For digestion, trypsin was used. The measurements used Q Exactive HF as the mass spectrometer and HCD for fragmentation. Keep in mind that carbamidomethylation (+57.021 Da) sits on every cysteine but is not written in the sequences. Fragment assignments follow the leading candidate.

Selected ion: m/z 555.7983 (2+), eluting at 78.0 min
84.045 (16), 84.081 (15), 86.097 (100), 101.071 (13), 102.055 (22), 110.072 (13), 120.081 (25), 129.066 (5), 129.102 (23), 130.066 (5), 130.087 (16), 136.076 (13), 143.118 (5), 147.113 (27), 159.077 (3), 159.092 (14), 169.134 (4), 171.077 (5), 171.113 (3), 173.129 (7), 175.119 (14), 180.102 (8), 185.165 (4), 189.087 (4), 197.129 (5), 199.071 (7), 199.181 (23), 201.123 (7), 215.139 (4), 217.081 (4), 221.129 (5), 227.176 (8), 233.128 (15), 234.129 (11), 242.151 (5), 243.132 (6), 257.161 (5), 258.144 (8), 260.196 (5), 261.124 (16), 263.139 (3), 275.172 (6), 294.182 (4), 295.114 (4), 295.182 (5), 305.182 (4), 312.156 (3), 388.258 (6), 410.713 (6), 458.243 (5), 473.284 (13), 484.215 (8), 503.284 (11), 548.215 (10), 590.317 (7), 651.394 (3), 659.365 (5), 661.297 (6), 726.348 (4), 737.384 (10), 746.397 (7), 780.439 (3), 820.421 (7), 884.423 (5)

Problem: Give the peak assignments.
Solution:
y1 147.113
y3 305.182
y5 503.284
y6 590.317
y7 737.384
y8 884.423
b2 227.176
y1-H2O 129.102
y1-NH3 130.087
y8-CH4SO 820.421
a2 199.181
imm. K-NH3 84.081
imm. L/I 86.097
imm. F 120.081

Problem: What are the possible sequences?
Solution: ILM[+15.9949]FSPTASK
Estimated probability: 99%
Next best: none found

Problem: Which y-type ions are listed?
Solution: y1, y3, y5, y6, y7 and y8.

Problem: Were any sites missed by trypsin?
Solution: No site was missed.

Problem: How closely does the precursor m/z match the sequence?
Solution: The theoretical m/z is 555.7968, which gives an error of +2.7 ppm.

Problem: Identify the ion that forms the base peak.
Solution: Peak m/z 86.097 -> imm. L/I: the immonium ion of leucine or isoleucine.